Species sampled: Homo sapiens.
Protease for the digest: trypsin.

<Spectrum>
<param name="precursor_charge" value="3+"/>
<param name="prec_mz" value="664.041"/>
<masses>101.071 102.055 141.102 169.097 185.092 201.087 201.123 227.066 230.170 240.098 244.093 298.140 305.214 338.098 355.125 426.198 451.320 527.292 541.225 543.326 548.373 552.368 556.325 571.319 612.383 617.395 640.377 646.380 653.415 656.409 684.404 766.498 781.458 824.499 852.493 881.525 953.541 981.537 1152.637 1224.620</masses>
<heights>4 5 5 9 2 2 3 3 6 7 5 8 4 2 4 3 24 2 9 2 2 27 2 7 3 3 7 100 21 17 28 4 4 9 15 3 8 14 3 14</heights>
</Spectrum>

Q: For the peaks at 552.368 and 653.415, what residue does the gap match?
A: The gap comes to 101.047. The residue that fits is threonine (T), residue mass 101.048.

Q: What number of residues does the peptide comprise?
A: Its length is 15 residues.

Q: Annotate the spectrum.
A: b6 684.404, y2 552.368, y1 451.320, y3 653.415, a6 656.409, b8 852.493, b11 1224.620, b9 981.537, internal PA 169.097, internal PAEQD 541.225, a8 824.499, a9 953.541, internal PAE 298.140, b5 571.319, internal PA-CO 141.102, imm. E 102.055, internal QD 244.093, imm. Q 101.071, y4 766.498, b7 781.458, whole tag 305.214, internal PAEQ 426.198, y5 881.525, a5 543.326, internal AE 201.087

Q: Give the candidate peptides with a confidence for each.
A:
  ALRETLPAEQDLTTK[+304.2071], probability 99%

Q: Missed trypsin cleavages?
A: Uncut after R3; total 1.